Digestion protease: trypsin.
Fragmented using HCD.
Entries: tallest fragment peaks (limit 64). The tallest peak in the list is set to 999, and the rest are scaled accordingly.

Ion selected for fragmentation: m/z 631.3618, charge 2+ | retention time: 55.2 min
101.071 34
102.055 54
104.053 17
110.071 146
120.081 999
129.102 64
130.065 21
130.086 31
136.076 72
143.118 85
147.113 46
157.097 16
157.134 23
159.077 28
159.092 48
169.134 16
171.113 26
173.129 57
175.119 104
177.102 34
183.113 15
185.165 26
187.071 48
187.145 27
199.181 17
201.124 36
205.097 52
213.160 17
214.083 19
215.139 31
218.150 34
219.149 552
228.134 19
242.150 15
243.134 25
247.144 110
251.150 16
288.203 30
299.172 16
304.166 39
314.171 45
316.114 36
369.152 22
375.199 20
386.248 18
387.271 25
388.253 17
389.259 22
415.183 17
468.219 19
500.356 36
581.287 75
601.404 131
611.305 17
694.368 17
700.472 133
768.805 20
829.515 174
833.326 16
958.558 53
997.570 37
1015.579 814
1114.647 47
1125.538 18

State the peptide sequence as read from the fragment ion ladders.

The precursor, m/z 631.3618 with charge state 2+, has neutral mass 1260.709 Da.

y series, reading in from the C-terminus, initial value water plus a proton (19.018):
y1 175.119: +156.101 = R
y2 288.203: +113.084 = L/I
y3 387.271: +99.068 = V
y4 500.356: +113.085 = L/I
y5 601.404: +101.048 = T
y6 700.472: +99.068 = V
y7 829.515: +129.043 = E
y8 958.558: +129.043 = E
y9 1015.579: +57.021 = G
y10 1114.647: +99.068 = V
Difference between MH+ and the last y ion: 147.07 = F

b ladder as read from the N-terminus, with a proton (1.007) as the base:
b2 247.144: +246.137 = tentatively F + V, order unknown
b3 304.166: +57.022 = G

The match is the peptide FVGEEVTLVLR. Its calculated mass is 1260.708 Da. The steps do not tell L from I, so the letters chosen there are not shown by the ladders.

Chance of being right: 99%
Fragment annotation:
102.06,immonium E
120.08,immonium F
129.10,internal VG-CO
157.10,internal VG
159.08,internal GE-CO
173.13,internal VT-CO
175.12,y1
183.11,internal VT-H2O
185.17,internal LV-CO
187.07,internal GE
187.15,internal TL-CO
201.12,internal VT
213.16,internal LV
215.14,internal TL
219.15,a2
247.14,b2
288.20,y2
304.17,b3
316.11,internal GEE
387.27,y3
415.18,internal VGEE
500.36,y4
601.40,y5
700.47,y6
829.52,y7
958.56,y8
997.57,y9-H2O
1015.58,y9
1114.65,y10